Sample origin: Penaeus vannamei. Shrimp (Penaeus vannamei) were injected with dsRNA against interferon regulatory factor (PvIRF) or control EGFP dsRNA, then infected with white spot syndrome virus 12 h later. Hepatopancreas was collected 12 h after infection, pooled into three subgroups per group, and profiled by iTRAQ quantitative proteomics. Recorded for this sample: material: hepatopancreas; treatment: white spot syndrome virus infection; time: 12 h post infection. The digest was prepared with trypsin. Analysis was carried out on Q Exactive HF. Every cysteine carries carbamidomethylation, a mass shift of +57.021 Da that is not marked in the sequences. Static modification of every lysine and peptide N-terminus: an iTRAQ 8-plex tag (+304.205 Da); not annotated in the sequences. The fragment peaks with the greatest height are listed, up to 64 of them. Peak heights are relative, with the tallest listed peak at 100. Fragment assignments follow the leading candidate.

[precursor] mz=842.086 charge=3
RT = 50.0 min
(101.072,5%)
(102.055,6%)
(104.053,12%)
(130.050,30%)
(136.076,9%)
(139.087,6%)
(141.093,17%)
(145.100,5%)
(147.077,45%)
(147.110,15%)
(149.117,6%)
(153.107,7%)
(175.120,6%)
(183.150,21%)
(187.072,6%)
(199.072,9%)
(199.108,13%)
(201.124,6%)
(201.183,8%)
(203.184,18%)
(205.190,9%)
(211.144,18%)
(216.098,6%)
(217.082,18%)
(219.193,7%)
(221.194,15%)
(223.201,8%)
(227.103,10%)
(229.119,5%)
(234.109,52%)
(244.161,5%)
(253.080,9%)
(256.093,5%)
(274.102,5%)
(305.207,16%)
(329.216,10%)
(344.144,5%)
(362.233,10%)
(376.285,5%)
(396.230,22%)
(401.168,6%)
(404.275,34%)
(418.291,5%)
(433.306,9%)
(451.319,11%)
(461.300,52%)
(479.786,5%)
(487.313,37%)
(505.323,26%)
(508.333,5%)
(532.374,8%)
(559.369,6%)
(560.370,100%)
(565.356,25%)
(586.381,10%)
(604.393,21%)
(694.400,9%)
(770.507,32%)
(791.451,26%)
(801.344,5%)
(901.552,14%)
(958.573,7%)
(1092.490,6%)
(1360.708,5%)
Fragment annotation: 147.077 [y1 +Q]; 234.109 [y2 +S]; 362.233 [b1 +G]; 461.300 [b2 +V]; 560.370 [b3 +V]; 770.507 [b5 +PL]; 901.552 [b6 +M]; 958.573 [b7 +G]; 1360.708 [b11]; 130.050 [y1-NH3]; 216.098 [y2-H2O]; 217.082 [y2-NH3]; 433.306 [a2]; 532.374 [a3]; 183.150 [PL-CO internal]; 187.072 [EG internal]; 201.124 [LS internal]; 211.144 [PL internal]; 229.119 [LD internal]; 256.093 [GSE-H2O internal]; 274.102 [GSE internal]; 344.144 [LDD internal]; 401.168 [GLDD internal]; 101.072 [immonium Q]; 102.055 [immonium E]; 104.053 [immonium M]
Best match: GVVPLMGSEGESTTQGLDDLSQ
Conf.: 0.90
Also possible: none in contention
Modified residues: only the fixed ones
Theoretical neutral mass: 2523.2317 Da
Share of listed intensity explained: 51%
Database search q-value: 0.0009
Stretches of unproven order: P4-L5, S8-E11, S12-L20